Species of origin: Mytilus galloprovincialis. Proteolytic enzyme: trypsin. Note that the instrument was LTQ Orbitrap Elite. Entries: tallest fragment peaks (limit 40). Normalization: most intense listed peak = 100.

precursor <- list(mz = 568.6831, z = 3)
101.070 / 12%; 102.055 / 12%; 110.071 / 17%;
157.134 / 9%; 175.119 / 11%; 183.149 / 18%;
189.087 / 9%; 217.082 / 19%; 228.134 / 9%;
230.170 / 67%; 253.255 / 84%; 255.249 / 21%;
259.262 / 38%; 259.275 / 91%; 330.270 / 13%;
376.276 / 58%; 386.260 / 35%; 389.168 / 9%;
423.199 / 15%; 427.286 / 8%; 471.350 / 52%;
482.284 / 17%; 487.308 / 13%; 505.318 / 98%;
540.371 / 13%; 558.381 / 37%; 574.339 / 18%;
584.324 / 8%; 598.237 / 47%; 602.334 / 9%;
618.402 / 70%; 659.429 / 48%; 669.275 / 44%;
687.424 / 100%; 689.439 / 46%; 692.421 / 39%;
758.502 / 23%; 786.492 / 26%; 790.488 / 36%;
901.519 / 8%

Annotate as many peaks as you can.
376.276 (y1) | 505.318 (y2) | 618.402 (y3) | 689.439 (y4) | 790.488 (y5) | 471.350 (b2) | 558.381 (b3) | 687.424 (b4) | 786.492 (b5) | 487.308 (y2-H2O) | 901.519 (y6-NH3) | 540.371 (b3-H2O) | 659.429 (a4) | 758.502 (a5) | 189.087 (internal SE-CO) | 217.082 (internal SE) | 228.134 (internal VQ) | 574.339 (internal K[+229.1629]SE) | 101.070 (immonium Q) | 102.055 (immonium E) | 230.170 (whole tag)

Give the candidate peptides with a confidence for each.
LK[+229.1629]SEVQTAIEK[+229.1629]
Estimated probability: 99%
Lower-ranked matches: none close